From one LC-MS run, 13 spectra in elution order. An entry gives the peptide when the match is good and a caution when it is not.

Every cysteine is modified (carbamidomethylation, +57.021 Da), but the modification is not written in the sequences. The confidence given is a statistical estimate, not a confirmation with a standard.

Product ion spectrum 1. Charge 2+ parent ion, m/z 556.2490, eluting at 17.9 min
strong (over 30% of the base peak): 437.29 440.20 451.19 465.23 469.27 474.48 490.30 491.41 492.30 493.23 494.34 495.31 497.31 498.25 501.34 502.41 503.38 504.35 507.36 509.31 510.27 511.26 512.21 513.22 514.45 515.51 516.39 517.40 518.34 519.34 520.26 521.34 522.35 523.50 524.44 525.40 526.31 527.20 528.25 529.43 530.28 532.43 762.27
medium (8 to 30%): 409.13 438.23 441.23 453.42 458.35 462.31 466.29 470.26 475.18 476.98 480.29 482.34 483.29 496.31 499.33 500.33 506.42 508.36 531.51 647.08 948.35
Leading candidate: YGEDENKEK [more likely than not]
What each peak is: 465.23: b4 | 483.29: b8(2+) | 762.27: y6 | 948.35: y8 or b8-17

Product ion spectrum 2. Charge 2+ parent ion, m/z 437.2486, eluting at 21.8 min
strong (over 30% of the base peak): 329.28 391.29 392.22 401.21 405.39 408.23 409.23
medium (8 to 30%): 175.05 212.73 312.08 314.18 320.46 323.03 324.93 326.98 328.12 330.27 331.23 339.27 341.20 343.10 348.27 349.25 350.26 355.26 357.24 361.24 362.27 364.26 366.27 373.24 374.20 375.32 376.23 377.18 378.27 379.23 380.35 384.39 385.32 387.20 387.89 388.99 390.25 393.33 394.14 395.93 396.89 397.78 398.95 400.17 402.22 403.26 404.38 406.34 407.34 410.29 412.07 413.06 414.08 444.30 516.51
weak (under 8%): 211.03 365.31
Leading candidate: not identified

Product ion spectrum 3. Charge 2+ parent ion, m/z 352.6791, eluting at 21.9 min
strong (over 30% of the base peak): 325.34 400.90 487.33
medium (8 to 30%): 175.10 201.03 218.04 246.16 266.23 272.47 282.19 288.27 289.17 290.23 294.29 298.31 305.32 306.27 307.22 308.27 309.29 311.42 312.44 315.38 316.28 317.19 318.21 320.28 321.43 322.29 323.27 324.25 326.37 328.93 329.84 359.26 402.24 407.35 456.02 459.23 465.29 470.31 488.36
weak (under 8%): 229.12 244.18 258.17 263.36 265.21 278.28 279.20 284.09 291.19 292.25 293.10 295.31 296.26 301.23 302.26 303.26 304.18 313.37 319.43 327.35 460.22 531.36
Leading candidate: unidentified

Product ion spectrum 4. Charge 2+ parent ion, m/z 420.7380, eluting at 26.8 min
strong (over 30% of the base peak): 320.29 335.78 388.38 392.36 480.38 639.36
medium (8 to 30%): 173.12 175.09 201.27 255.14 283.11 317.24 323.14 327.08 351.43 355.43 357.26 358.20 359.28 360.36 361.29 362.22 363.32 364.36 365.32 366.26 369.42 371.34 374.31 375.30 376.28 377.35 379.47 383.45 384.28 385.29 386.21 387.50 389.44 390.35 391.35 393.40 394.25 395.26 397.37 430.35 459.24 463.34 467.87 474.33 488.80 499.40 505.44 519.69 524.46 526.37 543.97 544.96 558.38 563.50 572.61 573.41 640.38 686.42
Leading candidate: LGPNAAAAR [almost certain]
Precursor mass error: +0.1 ppm
Organism: Trypanosoma cruzi
What each peak is: 175.09: y1 | 317.24: y3 | 335.78: y7(2+) | 388.38: y4 | 389.44: y4 iso1 | 459.24: y5

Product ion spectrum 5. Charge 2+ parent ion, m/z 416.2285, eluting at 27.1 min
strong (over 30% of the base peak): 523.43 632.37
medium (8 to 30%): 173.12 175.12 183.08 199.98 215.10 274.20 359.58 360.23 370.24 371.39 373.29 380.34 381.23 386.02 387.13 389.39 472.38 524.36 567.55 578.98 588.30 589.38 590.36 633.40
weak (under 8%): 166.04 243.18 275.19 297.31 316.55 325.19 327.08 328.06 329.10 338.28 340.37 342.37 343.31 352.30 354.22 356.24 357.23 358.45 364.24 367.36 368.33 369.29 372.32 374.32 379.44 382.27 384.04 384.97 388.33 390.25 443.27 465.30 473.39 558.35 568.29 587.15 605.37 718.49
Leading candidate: AQCVVVR [almost certain]
Precursor mass error: -1.0 ppm
Organism: Trypanosoma cruzi
What each peak is: 175.12: y1 | 183.08: b2-17 | 199.98: b2 | 274.20: y2 | 356.24: y3-17 | 360.23: b3 | 373.29: y3 | 374.32: y3 iso1 | 472.38: y4 | 473.39: y4 iso1 | 558.35: b5 | 632.37: y5 | 633.40: y5 iso1

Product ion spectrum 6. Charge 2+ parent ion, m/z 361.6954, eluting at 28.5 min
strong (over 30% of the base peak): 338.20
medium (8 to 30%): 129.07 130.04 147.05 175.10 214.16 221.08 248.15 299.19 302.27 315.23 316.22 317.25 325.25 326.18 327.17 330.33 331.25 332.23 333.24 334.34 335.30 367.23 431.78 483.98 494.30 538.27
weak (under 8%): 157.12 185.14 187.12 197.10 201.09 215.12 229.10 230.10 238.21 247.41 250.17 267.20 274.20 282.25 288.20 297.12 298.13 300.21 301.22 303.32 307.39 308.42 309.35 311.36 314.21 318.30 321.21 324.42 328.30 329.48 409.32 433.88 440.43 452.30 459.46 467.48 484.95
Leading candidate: none found

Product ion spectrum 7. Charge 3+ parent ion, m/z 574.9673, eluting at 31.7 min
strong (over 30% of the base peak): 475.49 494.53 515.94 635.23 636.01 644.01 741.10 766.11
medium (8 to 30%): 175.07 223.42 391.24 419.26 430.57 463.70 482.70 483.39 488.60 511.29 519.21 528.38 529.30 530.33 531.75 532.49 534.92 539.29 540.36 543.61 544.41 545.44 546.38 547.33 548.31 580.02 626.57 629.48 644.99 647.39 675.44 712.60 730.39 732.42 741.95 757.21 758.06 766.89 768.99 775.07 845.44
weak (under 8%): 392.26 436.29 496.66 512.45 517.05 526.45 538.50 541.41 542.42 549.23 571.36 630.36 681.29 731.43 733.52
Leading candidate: ELGHQQGLITAERDR [almost certain]
Precursor mass error: -0.5 ppm
What each peak is: 175.07: y1 | 419.26: b4-18 | 475.49: y12(3+) | 494.53: y13(3+) | 515.94: y9(2+) | 539.29: b10(2+) | 547.33: b5-18 | 580.02: y10(2+) | 644.01: y11(2+) | 712.60: y12(2+) | 730.39: y6-17 | 731.43: y6-17 iso1 | 741.10: y13(2+) | 766.11: b14-18(2+) | 775.07: b14(2+)

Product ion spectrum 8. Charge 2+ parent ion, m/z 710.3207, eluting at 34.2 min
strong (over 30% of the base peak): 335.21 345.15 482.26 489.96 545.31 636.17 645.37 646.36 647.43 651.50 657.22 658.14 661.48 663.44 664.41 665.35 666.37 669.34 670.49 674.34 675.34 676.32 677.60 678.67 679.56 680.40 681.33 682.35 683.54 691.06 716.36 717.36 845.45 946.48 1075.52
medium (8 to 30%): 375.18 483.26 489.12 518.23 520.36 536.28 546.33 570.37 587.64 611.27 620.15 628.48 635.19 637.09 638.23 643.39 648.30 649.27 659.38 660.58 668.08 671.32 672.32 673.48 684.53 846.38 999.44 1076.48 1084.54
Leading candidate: NMVETEPVQGCR [highly likely]
Precursor mass error: -1.0 ppm
Organism: Trypanosoma cruzi
What each peak is: 335.21: y2 | 345.15: b3 | 375.18: y3-17 | 520.36: y4 | 716.36: y6 | 717.36: y6 iso1 | 845.45: y7 | 846.38: y7 iso1 | 946.48: y8 | 1075.52: y9 | 1076.48: y9 iso1

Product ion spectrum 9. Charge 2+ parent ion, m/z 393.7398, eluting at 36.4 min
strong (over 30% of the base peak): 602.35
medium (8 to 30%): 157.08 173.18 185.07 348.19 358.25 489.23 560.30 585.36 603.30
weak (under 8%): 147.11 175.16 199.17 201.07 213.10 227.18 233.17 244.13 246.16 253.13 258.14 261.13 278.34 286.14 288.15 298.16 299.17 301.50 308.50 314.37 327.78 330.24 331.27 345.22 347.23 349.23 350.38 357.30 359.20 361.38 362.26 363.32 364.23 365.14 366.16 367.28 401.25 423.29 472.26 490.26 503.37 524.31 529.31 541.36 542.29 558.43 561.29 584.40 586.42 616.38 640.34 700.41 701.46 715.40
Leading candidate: ALLNEVK [more likely than not]
What each peak is: 147.11: y1 | 157.08: a2 | 185.07: b2 | 246.16: y2 | 298.16: b3 | 358.25: y6(2+) or y3-17 | 489.23: y4 | 490.26: y4 iso1 | 524.31: b5-17 | 541.36: b5 | 584.40: y5-18 | 585.36: y5-17 | 586.42: y5-17 iso1 | 602.35: y5 | 603.30: y5 iso1 | 640.34: b6 | 715.40: y6

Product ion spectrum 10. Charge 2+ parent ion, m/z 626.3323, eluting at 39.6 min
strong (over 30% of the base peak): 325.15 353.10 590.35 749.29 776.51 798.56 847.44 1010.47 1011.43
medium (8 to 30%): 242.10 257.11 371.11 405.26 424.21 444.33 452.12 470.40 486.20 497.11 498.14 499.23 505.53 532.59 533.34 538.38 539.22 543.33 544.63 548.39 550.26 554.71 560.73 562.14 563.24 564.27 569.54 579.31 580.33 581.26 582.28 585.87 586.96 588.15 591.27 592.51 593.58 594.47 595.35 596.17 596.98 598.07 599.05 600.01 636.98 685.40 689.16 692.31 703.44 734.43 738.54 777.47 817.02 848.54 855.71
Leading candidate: LQYASVNVETK [more likely than not]
What each peak is: 242.10: b2 | 405.26: b3 | 424.21: y8(2+) | 590.35: y5 | 776.51: y7 | 777.47: y7 iso1 | 847.44: y8 | 848.54: y8 iso1 | 1010.47: y9 | 1011.43: y9 iso1

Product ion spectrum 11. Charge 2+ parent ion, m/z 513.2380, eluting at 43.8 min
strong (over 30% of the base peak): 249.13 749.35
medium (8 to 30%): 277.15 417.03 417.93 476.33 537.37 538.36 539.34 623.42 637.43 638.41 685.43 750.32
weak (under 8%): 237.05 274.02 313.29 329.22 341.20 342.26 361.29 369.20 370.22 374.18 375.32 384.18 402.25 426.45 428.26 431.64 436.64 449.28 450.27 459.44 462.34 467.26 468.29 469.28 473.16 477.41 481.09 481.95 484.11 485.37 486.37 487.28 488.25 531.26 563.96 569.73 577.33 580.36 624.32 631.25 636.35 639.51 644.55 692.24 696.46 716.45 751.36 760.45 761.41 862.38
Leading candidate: YLGDDTWR [highly likely]
Precursor mass error: +0.0 ppm
What each peak is: 249.13: a2 | 277.15: b2 | 361.29: y2 | 449.28: b4 | 462.34: y3 | 577.33: y4 | 692.24: y5 | 749.35: y6 | 750.32: y6 iso1 | 862.38: y7

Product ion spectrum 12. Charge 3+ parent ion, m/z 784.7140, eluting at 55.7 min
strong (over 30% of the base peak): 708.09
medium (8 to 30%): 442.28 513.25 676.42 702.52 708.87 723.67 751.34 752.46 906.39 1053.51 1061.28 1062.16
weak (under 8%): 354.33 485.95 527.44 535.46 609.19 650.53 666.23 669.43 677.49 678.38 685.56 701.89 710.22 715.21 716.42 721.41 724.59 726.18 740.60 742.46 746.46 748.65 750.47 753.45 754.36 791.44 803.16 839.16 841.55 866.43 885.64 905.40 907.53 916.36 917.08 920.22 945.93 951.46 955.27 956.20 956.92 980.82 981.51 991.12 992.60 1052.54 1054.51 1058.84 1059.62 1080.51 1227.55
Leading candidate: MVPQKPMCVEVFNDYAPLGR selected as M+1 [more likely than not]
What each peak is: 442.28: y4 | 513.25: y5 | 676.42: y6 | 677.49: y6 iso1 | 708.09: y18(3+) | 723.67: b12(2+) | 791.44: y7 | 905.40: y8 | 1052.54: y9 | 1053.51: b9-18 | 1061.28: y18(2+)

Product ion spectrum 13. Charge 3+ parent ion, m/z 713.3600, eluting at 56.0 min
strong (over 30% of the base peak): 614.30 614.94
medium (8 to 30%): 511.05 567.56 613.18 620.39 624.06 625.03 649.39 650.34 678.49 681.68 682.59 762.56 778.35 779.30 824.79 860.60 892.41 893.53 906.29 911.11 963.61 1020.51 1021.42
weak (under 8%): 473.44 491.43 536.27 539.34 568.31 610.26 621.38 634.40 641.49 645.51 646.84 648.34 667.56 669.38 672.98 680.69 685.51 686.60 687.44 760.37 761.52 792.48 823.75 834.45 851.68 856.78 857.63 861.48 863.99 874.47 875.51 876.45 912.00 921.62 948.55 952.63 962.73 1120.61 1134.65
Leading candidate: EREYEALELLNSAEATTAK [about even]
What each peak is: 491.43: y5 | 511.05: b8(2+) | 567.56: b9(2+) | 614.94: b10-18(2+) | 620.39: y6 | 624.06: b10(2+) | 778.35: b6 or y8 | 824.79: b14(2+) | 892.41: y9 | 1020.51: b8

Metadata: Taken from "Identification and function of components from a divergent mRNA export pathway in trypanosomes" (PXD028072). Organism of origin: Trypanosoma cruzi Dm28c. The enzyme used for digestion was trypsin. Analysis was carried out on LTQ Orbitrap XL ETD. MS2 resolution: low (0.5 m/z tolerance).